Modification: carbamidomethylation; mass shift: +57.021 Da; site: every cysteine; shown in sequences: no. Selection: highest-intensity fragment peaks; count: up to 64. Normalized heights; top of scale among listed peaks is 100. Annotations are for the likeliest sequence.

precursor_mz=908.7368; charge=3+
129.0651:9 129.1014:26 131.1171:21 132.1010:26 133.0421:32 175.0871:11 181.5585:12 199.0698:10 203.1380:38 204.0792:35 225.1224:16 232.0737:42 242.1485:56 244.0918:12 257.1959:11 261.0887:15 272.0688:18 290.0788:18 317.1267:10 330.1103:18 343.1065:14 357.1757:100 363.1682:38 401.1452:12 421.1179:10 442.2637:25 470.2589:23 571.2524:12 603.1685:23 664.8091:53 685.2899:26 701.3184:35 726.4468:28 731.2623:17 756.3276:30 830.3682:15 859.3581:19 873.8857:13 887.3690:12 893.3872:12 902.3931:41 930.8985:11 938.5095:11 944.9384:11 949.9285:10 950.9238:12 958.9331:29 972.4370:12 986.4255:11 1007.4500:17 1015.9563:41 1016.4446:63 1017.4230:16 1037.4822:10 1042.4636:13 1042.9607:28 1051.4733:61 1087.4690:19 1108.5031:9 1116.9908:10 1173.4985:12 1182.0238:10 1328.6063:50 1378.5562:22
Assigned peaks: 132.1010 y1 +L, 203.1380 y2 +A, 363.1682 y3 +C, 242.1485 b2 +LQ, 357.1757 b3 +D, 470.2589 b4 +I, 726.4468 b6 +KK, 1328.6063 b11, 664.8091 b11++, 830.3682 b13++ +W(ox)E, 873.8857 b14++ +S, 902.3931 b15++ +G, 958.9331 b16++ +L, 1015.9563 b17++ +N, 1051.4733 b18++ +A, 1116.9908 b19++ +M, 225.1224 b2-NH3, 893.3872 b15-H2O++, 949.9285 b16-H2O++, 1007.4500 b17-NH3++, 1042.4636 b18-H2O++, 1042.9607 b18-NH3++, 442.2637 a4, 204.0792 CA-CO internal, 232.0737 CA internal, 244.0918 QD internal, 257.1959 KK internal, 261.0887 ME internal, 272.0688 EC-H2O internal, 290.0788 EC internal, 317.1267 NAM internal, 421.1179 MEC internal, 603.1685 PDCDD internal, 133.0421 immonium C(cam)
Likeliest peptide: LQDIKKPDCDDW(ox)ESGLNAMECAL - 99%
Elemental formula: C113H178N30O42S3; Calculated monoisotopic mass: 2723.1877 Da; Cleavages seen: 15 of 22; Measured neutral mass: 2723.189 Da; Order not fixed by the main ion series: L1-Q2, P7-D11, W12-E13

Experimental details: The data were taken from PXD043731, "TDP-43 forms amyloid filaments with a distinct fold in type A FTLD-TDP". Species: Homo sapiens. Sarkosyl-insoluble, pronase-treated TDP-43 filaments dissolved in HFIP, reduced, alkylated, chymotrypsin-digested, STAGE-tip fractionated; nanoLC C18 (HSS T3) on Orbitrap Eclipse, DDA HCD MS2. Protease for the digest: chymotrypsin. Instrument: Orbitrap Eclipse, HCD.